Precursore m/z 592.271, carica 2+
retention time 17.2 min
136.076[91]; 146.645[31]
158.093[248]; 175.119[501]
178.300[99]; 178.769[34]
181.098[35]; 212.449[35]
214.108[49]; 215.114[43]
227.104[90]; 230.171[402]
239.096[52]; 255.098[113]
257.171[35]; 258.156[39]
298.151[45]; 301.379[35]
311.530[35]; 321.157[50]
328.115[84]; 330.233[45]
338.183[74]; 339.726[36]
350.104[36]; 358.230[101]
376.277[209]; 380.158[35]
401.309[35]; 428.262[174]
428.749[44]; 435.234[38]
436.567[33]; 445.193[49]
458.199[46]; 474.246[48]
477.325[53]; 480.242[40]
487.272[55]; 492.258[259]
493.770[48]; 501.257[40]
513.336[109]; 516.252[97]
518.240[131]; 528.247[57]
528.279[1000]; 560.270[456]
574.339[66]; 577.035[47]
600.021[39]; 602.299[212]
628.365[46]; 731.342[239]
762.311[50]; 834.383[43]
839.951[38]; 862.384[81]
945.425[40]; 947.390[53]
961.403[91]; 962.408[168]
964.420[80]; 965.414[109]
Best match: [+229.1629]-QEDEMM[+15.9949]R [90%]; or [+229.1629]-QEDEM[+15.9949]MR [5%]
Localization is not certain.
Modified residues: a TMT 6/10/11-plex tag on the N-terminus and oxidation on M6
Formula: C43[13C]4H79N12[15N]O18S2
Calculated mass: 1182.5212 Da
Intensity explained: 38%
Bonds covered: 6 of 6
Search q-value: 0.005
From protein: Actin-related protein 2/3 complex subunit 3 (Arpc3, Q9JM76)
Organism: Mus musculus
Order taken from the database: none
Interpreted peaks under the best match: {"175.12": "y1", "358.23": "b1", "487.27": "b2", "602.30": "b3", "731.34": "b4", "862.38": "b5", "158.09": "y1-NH3", "258.16": "y2-CH4SO", "518.24": "y4-CH4SO", "762.31": "y6-CH4SO", "945.43": "b6-CH4SO", "330.23": "a1", "834.38": "a5", "560.27": "prec-CH4SO++", "230.17": "tag ion"}

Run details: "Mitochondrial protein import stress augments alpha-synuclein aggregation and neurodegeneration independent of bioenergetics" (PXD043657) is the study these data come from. The sample derives from Mus musculus. The sample: material: spinal cord, Triton X-100 insoluble fraction; extract: 0.5% Triton X-100 insoluble fraction. The proteins had been digested by trypsin. Mass spectrometer used: Orbitrap Fusion Lumos.